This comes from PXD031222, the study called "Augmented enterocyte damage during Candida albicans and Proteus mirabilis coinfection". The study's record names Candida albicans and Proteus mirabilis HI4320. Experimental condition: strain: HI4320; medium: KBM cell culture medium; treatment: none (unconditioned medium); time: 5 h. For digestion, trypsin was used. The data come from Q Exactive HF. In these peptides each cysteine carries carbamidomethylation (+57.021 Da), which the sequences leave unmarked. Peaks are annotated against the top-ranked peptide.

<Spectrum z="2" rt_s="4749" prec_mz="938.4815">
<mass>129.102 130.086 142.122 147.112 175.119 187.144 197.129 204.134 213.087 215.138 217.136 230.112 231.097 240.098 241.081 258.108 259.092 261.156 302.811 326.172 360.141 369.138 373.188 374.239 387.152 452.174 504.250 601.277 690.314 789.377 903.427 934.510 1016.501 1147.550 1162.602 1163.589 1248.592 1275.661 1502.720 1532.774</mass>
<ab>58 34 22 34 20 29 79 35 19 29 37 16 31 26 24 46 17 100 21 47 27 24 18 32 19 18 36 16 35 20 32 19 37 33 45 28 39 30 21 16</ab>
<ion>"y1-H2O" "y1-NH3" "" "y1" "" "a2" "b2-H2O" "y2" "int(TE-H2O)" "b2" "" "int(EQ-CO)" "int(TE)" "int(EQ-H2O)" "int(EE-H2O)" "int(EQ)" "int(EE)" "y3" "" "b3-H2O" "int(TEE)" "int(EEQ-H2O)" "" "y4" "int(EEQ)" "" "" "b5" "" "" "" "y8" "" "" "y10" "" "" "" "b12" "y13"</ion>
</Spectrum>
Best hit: LTEEQLNNFRQEIGGK
Estimated confidence: very strong, 99%
Other possibilities: none close
Modified residues: none; Calculated mass: 1874.9486 Da; Error: -0.1 ppm; Backbone bonds with an ion: 9 of 15; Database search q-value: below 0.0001; Organism: Proteus mirabilis; Measured neutral mass: 1874.948 Da
Likely also present: MIQEQTMLNVADNSGAR, 2+, precursor 939.45. Ions: y1 = 175.12, b3 = 373.19, y5 = 504.25, y7 = 690.31, y8 = 789.38, y9 = 903.43, y11 = 1147.55, y12 = 1248.59